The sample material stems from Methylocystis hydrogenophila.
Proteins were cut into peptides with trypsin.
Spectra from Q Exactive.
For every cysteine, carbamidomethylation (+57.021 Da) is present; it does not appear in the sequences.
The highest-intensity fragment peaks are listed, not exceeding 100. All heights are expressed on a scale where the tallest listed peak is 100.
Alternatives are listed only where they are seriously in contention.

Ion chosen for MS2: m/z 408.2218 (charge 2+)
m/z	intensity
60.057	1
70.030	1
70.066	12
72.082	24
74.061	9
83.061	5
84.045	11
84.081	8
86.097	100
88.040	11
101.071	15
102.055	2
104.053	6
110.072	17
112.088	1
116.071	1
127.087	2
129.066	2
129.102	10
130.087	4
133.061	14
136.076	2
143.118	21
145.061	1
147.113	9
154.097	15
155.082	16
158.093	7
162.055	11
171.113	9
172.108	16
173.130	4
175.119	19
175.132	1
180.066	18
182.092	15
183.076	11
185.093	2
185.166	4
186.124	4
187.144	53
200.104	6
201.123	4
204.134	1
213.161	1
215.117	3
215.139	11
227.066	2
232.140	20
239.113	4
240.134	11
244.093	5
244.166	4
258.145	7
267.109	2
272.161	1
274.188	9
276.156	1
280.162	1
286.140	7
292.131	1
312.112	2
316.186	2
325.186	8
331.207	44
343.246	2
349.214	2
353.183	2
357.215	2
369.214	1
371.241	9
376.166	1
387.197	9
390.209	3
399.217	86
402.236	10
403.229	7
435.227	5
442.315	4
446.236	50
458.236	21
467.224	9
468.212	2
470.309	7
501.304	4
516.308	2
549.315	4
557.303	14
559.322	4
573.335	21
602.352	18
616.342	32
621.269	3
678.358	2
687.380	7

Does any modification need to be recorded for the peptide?
No, nothing to report.

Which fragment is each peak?
y1 +R 175.119; y2 +G 232.140; y3 +V 331.207; y4 +D 446.236; y5 +L 559.322; y5(2+) 280.162; y6 +G 616.342; y7 +A 687.380; b2 +QA 200.104; y1-17 158.093; y2-17 215.117; b2-18 182.092; b2-17 183.076; b3-18 239.113; b4-17 353.183; b5-18 467.224; b5-17 468.212; a1 101.071; a2 172.108; prec-18(2+) 399.217; int AG 129.066; int GL-28 143.118; int GL 171.113; int GLD 286.140; imm(V) 72.082; imm(Q-17) 84.045; imm(L/I) 86.097; imm(D) 88.040; imm(R-17) 112.088

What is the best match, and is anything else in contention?
  QAGLDVGR, 99%
Probable second peptide in the scan: TLTVAPSK (2+), giving y1 147.113; b2 215.139; b3 316.186; y4 402.236; y5 501.304; y6 602.352